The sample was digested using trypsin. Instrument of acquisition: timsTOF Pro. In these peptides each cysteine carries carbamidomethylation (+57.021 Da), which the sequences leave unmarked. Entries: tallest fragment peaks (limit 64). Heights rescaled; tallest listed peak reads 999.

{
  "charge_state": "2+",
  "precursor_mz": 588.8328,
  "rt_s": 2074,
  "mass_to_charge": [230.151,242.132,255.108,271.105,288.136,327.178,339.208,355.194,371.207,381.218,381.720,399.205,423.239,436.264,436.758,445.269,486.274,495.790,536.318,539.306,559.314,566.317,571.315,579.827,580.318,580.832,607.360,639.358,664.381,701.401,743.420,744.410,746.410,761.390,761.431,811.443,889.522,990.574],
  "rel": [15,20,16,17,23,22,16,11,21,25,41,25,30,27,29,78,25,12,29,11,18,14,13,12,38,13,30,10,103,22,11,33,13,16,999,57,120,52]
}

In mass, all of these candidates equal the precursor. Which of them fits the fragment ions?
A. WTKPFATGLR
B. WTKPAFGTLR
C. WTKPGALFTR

Chosen: C (WTKPGALFTR).

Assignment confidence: near certain
Ions assigned: 761.43 (y7) | 889.52 (y8) | 664.38 (y6) | 445.27 (y8++) | 990.57 (y9) | 580.32 (precursor-NH3++) | 744.41 (y7-NH3) | 607.36 (y5) | 423.24 (y3) | 536.32 (y4) | 436.76 (y8-NH3++) | 436.26 (y8-H2O++) | 381.22 (y7++) | 486.27 (internal PGALF) | 399.21 (b3-NH3) | 288.14 (b2) | 230.15 (internal TK) | 495.79 (y9++) | 579.83 (precursor-H2O++) | 743.42 (y7-H2O)